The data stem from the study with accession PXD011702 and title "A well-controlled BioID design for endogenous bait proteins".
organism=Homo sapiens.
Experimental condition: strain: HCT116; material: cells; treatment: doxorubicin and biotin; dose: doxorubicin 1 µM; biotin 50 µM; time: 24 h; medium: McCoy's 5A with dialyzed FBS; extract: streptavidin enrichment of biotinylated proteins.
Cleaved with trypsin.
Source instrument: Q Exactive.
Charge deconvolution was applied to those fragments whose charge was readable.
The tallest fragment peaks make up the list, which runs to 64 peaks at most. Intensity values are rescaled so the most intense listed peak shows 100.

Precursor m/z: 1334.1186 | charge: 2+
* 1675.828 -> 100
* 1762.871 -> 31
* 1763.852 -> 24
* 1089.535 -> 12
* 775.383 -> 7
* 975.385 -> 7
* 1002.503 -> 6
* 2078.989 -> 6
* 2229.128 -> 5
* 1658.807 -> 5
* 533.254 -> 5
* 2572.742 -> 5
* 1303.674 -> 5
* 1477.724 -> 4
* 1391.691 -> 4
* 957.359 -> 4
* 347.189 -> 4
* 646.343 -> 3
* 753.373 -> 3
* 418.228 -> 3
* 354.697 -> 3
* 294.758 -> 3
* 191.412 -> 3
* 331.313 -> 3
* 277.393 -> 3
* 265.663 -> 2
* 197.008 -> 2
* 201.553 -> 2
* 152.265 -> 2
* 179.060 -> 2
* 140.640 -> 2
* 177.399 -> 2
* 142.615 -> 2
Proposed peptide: MTNNEDSLSPTSSTLSNLELDAAEK [0.90]
Modified residues: none; Formula: C108H179N29O47S; Monoisotopic mass: 2666.2229 Da; Bond coverage: 11 of 24; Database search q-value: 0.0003; Stretches of unproven order: M1-L8, P10-T11, T14-L15, N17-L18, A23-K25
Fragment matches: 347.19 (y3), 418.23 (y4), 533.25 (y5), 646.34 (y6), 775.38 (y7), 975.39 (b9-NH3), 1002.50 (y9), 1089.54 (y10), 1303.67 (y12), 1477.72 (y14), 1658.81 (y16-NH3), 1675.83 (y16), 1762.87 (y17)